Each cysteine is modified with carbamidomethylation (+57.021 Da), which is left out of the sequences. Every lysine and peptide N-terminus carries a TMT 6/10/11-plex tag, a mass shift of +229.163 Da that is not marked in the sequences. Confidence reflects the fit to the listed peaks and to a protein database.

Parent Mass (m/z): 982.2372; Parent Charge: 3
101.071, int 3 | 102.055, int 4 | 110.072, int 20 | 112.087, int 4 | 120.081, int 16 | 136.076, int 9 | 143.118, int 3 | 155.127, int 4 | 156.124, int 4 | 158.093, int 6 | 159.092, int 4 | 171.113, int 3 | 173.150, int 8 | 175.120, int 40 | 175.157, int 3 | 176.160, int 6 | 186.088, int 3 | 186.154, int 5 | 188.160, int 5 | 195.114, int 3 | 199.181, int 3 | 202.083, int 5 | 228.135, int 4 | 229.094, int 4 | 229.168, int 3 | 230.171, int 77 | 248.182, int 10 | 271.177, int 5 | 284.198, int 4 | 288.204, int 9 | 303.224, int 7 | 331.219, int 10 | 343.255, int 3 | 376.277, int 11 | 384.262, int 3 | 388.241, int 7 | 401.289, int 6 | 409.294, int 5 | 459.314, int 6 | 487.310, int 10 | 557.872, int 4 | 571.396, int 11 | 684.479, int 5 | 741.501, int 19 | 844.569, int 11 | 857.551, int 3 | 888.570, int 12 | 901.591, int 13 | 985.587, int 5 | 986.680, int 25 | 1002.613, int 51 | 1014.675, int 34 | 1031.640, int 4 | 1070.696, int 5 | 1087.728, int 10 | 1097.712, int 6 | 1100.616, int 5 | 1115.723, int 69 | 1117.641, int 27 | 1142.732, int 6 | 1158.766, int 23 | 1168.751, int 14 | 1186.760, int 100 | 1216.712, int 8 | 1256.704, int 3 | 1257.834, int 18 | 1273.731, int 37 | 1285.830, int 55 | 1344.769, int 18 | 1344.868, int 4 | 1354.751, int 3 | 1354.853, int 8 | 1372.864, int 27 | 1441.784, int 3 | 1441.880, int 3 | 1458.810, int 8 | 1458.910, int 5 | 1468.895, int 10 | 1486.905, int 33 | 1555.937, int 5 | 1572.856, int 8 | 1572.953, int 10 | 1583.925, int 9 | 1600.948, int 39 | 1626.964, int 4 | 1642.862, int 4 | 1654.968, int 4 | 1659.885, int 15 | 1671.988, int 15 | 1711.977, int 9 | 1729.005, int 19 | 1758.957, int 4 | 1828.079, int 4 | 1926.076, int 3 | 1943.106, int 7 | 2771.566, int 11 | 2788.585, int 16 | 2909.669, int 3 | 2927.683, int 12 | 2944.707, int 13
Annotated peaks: y1 (175.120); y2 (288.204); y3 (401.289); y5 (571.396); y6 (684.479); y7 (741.501); y8 (888.570); y9 (1002.613); y10 (1117.641); y11 (1216.712); y12 (1273.731); y13 (1344.769); y14 (1458.810); y15 (1572.856); y16 (1659.885); y17 (1758.957); b1 (331.219); b2 (388.241); b3 (487.310); b4 (844.569); b5 (901.591); b6 (1014.675); b7 (1115.723); b8 (1186.760); b9 (1285.830); b10 (1372.864); b11 (1486.905); b12 (1600.948); b13 (1671.988); b14 (1729.005); b15 (1828.079); b16 (1943.106); y1-NH3 (158.093); y2-NH3 (271.177); y3-NH3 (384.262); y9-NH3 (985.587); y10-NH3 (1100.616); y12-NH3 (1256.704); y14-NH3 (1441.784); y16-NH3 (1642.862); b7-H2O (1097.712); b8-H2O (1168.751); b10-H2O (1354.853); b11-H2O (1468.895); b12-NH3 (1583.925); b13-NH3 (1654.968); b14-NH3 (1711.977); b16-NH3 (1926.076); a1 (303.224); a3 (459.314); a6 (986.680); a7 (1087.728); a8 (1158.766); a9 (1257.834); a10 (1344.868); a11 (1458.910); a12 (1572.953); prec (2944.707); int GL-CO (143.118); int GL (171.113); int NA (186.088); int SN (202.083); int AGV (228.135); int NN (229.094); int LGL (284.198); R-NH3 immonium (112.087); F immonium (120.081); whole tag (230.171)
Candidate peptides:
#1 TGVKGLTAVSNNAGVDNFGLGLLLR 0.99
PTMs: only the fixed ones; Chemical formula: C125[13C]8H224N34[15N]2O38; Monoisotopic mass: 2943.6911 Da; Mass error: -0.5 ppm; Backbone bonds with an ion: 23 of 24; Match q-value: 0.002; Source protein: Succinyl-CoA:3-ketoacid coenzyme A transferase 1, mitochondrial (OXCT1, P55809); Protein's organism: Homo sapiens

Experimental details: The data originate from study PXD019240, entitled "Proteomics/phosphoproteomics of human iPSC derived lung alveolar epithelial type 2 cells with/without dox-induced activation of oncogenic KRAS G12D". Sampled organism(s): Homo sapiens. Proteins were subjected to digestion with trypsin. The measurements were made on Q Exactive HF-X. Where isotope peaks gave a fragment's charge, it was converted to its singly charged m/z.